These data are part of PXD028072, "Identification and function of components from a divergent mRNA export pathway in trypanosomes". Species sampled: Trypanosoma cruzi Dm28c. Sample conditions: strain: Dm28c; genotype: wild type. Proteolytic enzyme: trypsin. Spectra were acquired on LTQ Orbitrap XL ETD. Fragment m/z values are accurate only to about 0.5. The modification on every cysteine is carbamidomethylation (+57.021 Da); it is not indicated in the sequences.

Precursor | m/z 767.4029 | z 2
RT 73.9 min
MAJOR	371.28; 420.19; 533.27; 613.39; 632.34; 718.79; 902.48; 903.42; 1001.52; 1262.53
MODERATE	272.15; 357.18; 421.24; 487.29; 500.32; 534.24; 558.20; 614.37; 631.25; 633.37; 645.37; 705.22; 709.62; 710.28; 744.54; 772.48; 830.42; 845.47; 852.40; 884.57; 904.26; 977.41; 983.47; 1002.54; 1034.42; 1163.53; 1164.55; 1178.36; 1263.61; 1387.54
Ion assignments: 272.15 [y2], 371.28 [y3], 500.32 [y4], 613.39 [y5], 744.54 [y6], 845.47 [y7], 902.48 [y8], 1001.52 [y9], 420.19 [b3], 533.27 [b4], 632.34 [b5], 1034.42 [b9], 1163.53 [b10], 1262.53 [b11], 884.57 [y8-H2O], 983.47 [y9-H2O], 772.48 [b7-H2O], 421.24 [b3 iso1], 534.24 [b4 iso1], 633.37 [b5 iso1], 903.42 [y8 iso1], 1002.54 [y9 iso1], 1164.55 [b10 iso1], 1263.61 [b11 iso1]
Peptide matches:
* [Acetyl]-VDYIVGTMIEVPR, 0.90
PTMs: acetylation on the N-terminus
Elemental formula: C69H112N16O21S
Error: +0.2 ppm
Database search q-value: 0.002
From protein: pyruvate, phosphate dikinase (TCDM_00696, V5BBD4)
Protein positions: 761-773
Taxon: Trypanosoma cruzi
Precursor neutral mass: 1532.791 Da
Order not shown by the fragments: V1-Y3, P12-R13